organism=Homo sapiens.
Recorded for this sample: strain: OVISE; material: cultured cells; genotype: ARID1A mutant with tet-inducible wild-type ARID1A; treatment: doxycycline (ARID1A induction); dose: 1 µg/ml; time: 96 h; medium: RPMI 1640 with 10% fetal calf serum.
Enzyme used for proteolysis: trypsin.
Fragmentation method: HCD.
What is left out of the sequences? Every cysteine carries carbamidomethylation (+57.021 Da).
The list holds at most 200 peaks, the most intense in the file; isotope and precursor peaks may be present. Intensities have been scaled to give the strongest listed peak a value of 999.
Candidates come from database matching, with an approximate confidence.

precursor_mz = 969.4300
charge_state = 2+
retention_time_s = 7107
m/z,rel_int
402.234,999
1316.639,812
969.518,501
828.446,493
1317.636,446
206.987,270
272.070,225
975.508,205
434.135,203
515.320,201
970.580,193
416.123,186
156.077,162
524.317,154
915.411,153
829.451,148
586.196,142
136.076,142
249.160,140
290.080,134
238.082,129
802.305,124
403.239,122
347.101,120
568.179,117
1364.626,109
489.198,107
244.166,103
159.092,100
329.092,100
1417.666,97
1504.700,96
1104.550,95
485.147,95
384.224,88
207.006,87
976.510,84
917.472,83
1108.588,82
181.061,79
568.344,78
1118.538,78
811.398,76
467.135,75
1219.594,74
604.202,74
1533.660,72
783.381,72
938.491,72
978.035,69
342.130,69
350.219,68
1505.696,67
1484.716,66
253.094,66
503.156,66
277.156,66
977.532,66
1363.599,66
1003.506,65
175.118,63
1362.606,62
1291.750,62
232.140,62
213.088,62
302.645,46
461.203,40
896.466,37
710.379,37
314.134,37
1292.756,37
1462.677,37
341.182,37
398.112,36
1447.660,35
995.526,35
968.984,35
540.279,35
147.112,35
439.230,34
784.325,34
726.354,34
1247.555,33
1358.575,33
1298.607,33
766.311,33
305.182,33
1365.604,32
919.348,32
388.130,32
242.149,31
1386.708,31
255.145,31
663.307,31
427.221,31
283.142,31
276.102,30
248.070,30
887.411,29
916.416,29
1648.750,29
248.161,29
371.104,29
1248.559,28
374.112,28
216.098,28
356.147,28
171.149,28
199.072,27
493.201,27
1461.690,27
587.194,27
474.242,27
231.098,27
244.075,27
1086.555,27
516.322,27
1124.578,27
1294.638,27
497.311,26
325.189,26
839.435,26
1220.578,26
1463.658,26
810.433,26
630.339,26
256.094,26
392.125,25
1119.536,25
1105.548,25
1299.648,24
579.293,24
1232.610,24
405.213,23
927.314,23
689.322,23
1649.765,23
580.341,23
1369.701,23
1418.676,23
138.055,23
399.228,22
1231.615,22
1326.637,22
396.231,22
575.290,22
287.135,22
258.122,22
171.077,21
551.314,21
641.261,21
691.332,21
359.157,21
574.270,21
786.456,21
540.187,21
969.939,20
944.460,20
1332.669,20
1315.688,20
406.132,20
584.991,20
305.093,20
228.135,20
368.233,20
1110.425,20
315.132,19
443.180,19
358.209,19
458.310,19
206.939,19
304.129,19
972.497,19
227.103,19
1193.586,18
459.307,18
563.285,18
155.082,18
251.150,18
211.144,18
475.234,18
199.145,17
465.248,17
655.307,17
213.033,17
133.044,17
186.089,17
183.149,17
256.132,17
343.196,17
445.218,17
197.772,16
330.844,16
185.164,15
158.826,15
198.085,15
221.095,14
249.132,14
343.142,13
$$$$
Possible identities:
- [Acetyl]-SCGSSTPDEFPTDIPGTK (high, 99%)
Modified residues: acetylation on the N-terminus; Formula: C81H124N20O33S; Source protein: Eukaryotic translation initiation factor 2 subunit 3 (EIF2S3, P41091); Location: 104-121; Organism: Homo sapiens; Neutral mass: 1936.845 Da
Fragment annotation:
133.044	imm. C(cam)
147.112	y1
155.082	int. PG
183.149	int. IP-CO
211.144	int. IP
213.088	int. PD
248.161	y2
272.070	b2-H2O
290.080	b2
305.093	int. CGS
305.182	y3
314.134	int. TPD
329.092	b3-H2O
342.130	int. PDE
347.101	b3
384.224	y4-H2O
392.125	int. CGSS
402.234	y4
403.239	y4 isotope
416.123	b4-H2O
427.221	int. PTDI
434.135	b4
443.180	int. TPDE
461.203	int. FPTD
489.198	int. PDEF
497.311	y5-H2O
503.156	b5-H2O
515.320	y5
516.322	y5 isotope
604.202	b6-H2O
630.339	y6
810.433	y8-H2O
828.446	y8
829.451	y8 isotope
975.508	y9
976.510	y9 isotope
1086.555	y10-H2O
1104.550	y10
1105.548	y10 isotope
1219.594	y11
1298.607	y12-H2O
1316.639	y12
1317.636	y12 isotope
1417.666	y13
1418.676	y13 isotope
1504.700	y14
1505.696	y14 isotope
1648.750	y16
1649.765	y16 isotope